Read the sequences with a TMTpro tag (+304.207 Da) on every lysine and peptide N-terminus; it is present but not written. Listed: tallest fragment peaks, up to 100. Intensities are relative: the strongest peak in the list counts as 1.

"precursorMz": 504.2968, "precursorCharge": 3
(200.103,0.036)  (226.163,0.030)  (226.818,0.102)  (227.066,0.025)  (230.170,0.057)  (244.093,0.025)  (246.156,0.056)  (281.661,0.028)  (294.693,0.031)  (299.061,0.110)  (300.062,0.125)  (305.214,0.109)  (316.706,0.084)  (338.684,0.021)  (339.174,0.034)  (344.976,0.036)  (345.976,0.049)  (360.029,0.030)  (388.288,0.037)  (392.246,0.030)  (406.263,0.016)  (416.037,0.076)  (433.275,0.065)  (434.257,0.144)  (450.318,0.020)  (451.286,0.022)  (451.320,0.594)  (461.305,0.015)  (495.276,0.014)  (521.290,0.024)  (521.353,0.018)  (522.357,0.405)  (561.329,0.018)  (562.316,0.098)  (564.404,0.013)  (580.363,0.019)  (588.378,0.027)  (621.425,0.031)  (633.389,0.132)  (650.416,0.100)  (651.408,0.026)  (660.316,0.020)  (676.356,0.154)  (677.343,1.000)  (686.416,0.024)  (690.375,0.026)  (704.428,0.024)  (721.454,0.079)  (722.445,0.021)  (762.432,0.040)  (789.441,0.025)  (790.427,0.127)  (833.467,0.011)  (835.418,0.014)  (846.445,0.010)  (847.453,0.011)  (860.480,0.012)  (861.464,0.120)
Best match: EQDIAQAK (prob. 0.99)
Elemental formula: C53[13C]14H113N13[15N]4O21
Calculated monoisotopic mass: 1509.8648 Da
Mass error: +2.5 ppm
Intensity explained: 67%
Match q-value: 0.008
Residues whose order the peaks leave open: none
Labelled peaks: 451.320 (y1) | 226.163 (y1^2) | 522.357 (y2) | 650.416 (y3) | 721.454 (y4) | 434.257 (b1) | 562.316 (b2) | 677.343 (b3) | 790.427 (b4) | 861.464 (b5) | 633.389 (y3-NH3) | 704.428 (y4-NH3) | 660.316 (b3-NH3) | 406.263 (a1) | 762.432 (a4) | 833.467 (a5) | 200.103 (int(AQ)) | 244.093 (int(QD)) | 305.214 (cleaved tag)

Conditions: The digesting enzyme was trypsin. The mass spectrometer used for acquisition was Orbitrap Fusion Lumos.